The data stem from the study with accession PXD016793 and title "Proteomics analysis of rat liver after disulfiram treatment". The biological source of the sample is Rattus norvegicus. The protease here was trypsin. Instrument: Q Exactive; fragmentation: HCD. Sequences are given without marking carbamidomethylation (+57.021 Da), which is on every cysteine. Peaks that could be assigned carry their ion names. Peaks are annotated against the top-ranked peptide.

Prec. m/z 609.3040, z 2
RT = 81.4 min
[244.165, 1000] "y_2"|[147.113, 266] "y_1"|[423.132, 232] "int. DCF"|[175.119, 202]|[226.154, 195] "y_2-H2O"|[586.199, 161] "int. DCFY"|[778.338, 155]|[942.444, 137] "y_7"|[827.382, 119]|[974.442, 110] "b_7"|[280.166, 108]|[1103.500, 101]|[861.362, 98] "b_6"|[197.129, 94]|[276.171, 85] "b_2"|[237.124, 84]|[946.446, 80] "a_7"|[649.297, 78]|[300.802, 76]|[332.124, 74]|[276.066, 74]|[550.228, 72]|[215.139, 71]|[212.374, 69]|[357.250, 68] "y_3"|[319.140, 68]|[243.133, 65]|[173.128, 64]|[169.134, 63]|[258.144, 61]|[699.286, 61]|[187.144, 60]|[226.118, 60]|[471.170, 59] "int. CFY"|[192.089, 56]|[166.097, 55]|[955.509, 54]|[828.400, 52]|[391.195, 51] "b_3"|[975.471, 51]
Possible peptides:
1) FKDCFYIPK: 0.99
Modified residues: only the fixed ones
Error: -1.3 ppm
Backbone bonds with an ion: 5 of 8
Neutral mass: 1216.593 Da